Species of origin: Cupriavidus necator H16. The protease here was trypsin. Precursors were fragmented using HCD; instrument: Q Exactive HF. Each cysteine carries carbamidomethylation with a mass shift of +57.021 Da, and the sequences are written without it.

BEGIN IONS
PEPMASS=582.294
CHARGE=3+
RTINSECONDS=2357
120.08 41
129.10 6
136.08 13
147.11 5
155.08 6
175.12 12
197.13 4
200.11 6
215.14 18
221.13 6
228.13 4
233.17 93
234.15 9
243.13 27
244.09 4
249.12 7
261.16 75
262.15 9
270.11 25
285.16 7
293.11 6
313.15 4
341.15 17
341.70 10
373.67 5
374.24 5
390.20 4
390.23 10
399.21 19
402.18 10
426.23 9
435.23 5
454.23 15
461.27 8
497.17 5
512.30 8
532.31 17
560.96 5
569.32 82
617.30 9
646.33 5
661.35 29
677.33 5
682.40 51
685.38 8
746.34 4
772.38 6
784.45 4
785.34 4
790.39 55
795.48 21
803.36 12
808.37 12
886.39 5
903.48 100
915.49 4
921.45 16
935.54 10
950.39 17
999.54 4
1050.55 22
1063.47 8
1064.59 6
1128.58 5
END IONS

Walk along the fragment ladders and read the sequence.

At charge 3+, a precursor m/z of 582.294 gives a neutral mass of 1743.860 Da.

y series from the C-terminal end, starting value H2O + H+ (19.018):
y1 175.12: +156.10 = R
y2 262.15: +87.03 = S
y3 399.21: +137.06 = H
y4 512.30: +113.09 = L/I
y5 569.32: +57.02 = G
y6 682.40: +113.08 = L/I
y7 795.48: +113.08 = L/I
y9 999.54: +204.06 = possibly G + M(+15.99) (order not shown)
y10 1128.58: +129.04 = E
How far from the last y ion to MH+? 616.29 = an unread stretch

Stepping through the b ions from the N-terminus, beginning from a proton (1.007):
b2 155.08: +154.07 = possibly G + P (order not shown)
b3 270.11: +115.03 = D
b4 341.15: +71.04 = A
b5 454.23: +113.08 = L/I
b6 617.30: +163.07 = Y
b7 746.34: +129.04 = E
b8 803.36: +57.02 = G
b9 950.39: +147.03 = M(+15.99)
b10 1063.47: +113.08 = L/I

From these steps alone: [gap 154.07]DALYEGM[Oxidation]LLGLHSR. Any L could be I.

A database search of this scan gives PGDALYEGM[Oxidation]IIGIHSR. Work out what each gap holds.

154.07 Da is PG, whose residues add up to 154.074.
Its calculated mass is 1743.861 Da, and the precursor gives 1743.860.

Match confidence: very high
Annotation: immonium Y (136.08); b2 (155.08); y1 (175.12); y3++ (200.11); int GDA (244.09); y2 (262.15); b3 (270.11); y5++ (285.16); a4 (313.15); b4 (341.15); y6++ (341.70); y3 (399.21); a5 (426.23); b5 (454.23); int YEGM[Oxidation] (497.17); y4 (512.30); precursor-CH4SO+++ (560.96); y5 (569.32); b6 (617.30); y11++ (646.33); y6 (682.40); b7 (746.34); b8-H2O (785.34); y7 (795.48); b8 (803.36); y9-CH4SO (935.54); b9 (950.39); y9 (999.54); b10 (1063.47); y10-CH4SO (1064.59); y10 (1128.58)